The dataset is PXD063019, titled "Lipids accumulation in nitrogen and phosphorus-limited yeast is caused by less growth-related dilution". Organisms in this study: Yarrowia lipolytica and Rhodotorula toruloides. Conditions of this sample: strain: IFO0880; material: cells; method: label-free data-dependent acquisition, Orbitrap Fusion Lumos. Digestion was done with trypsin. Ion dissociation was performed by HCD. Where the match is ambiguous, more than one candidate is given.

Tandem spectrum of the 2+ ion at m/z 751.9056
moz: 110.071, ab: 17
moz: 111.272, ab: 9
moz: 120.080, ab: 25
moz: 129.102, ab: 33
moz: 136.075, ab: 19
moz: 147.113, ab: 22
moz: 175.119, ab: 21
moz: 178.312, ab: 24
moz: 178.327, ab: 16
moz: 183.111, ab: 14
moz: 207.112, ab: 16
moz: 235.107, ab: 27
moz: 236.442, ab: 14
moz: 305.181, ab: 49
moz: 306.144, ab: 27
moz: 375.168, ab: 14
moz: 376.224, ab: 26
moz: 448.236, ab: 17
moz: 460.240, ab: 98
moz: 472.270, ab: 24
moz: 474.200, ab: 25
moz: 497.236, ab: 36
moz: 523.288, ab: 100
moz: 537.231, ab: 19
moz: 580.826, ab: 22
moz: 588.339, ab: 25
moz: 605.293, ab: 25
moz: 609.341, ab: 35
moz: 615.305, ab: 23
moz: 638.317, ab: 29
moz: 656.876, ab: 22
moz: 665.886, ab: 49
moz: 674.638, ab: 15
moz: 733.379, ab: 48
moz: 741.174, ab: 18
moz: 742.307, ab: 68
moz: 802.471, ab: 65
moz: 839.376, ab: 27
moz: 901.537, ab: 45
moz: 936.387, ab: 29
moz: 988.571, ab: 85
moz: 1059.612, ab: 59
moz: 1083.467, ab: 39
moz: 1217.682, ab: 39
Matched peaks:
| m/z | ion |
|---|---|
| 147.11 | y1 |
| 460.24 | y4 |
| 588.34 | y5 |
| 802.47 | y7 |
| 901.54 | y8 |
| 988.57 | y9 |
| 1059.61 | y10 |
| 580.83 | y11 2+ |
| 1217.68 | y12 |
| 609.34 | y12 2+ |
| 665.89 | y13 2+ |
| 129.10 | y1-H2O |
| 656.88 | y13-H2O 2+ |
| 497.24 | b6-H2O |
Candidates:
- GDIGTASVTLKPTDK, high, 99%
Elemental formula: C64H111N17O24
Calculated mass: 1501.7988 Da
Share of listed intensity explained: 43%
Bonds covered: 10 of 14
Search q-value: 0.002
Neutral mass: 1501.797 Da
Cleavage: one end was not made by the enzyme
Stretches of unproven order: G1-D2, T9-L10, P12-D14